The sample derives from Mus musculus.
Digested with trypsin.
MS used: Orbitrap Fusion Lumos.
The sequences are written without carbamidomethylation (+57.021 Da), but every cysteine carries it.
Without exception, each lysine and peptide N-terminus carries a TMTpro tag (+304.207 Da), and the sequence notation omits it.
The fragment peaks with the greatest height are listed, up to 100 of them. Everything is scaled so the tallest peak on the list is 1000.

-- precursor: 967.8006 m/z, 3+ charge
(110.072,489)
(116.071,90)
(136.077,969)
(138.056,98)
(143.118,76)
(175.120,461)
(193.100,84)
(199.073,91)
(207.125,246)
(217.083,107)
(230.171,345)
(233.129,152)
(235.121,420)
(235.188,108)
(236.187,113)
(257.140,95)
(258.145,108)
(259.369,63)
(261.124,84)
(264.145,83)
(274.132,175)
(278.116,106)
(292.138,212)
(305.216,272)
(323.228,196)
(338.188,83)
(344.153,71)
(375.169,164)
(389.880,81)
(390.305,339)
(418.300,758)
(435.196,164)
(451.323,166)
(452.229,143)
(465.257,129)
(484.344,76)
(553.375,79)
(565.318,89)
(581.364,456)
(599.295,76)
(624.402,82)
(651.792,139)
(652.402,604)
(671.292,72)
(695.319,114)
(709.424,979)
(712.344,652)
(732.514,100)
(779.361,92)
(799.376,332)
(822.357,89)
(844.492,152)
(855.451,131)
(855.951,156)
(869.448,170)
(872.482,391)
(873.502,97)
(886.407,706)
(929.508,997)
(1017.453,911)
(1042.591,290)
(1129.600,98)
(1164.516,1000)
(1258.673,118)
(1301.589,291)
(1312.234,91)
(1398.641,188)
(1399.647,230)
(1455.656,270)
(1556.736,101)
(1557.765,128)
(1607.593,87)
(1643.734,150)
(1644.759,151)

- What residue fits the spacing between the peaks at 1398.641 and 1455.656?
  Difference 57.015, in line with glycine (G) (residue mass 57.021).

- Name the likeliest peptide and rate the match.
  LYAGYGLSESTGPHFMSSPYNYR (prob. 99%)

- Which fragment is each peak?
  imm(H)	110.072
imm(Y)	136.077
y1	175.120
internal-SE-H2O	199.073
internal-PH-CO	207.125
internal-SE	217.083
internal-PY-CO	233.129
internal-PH	235.121
internal-GLS	258.145
internal-PY	261.124
internal-YN	278.116
whole tag	305.216
y2	338.188
internal-PYN	375.169
a1	390.305
b1	418.300
y3-NH3	435.196
y3	452.229
a2	553.375
b2	581.364
a3	624.402
b3	652.402
y5-NH3	695.319
b4	709.424
y5	712.344
y6	799.376
a5	844.492
b14(2+)	869.448
b5	872.482
y7	886.407
b6	929.508
y8	1017.453
b7	1042.591
y9	1164.516
b9	1258.673
y10	1301.589
y11	1398.641
y11 13C	1399.647
y12	1455.656
y14	1643.734

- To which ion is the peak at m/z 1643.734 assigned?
  m/z 1643.734 is identified as y14, representing the last 14 residues (STGPHFMSSPYNYR), charge 1+.

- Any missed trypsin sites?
  Missed cleavages: none.

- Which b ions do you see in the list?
  b1, b2, b3, b4, b5, b6, b7, b9 and b14.

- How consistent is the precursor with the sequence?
  Calculated m/z: 967.7994; error: +1.2 ppm.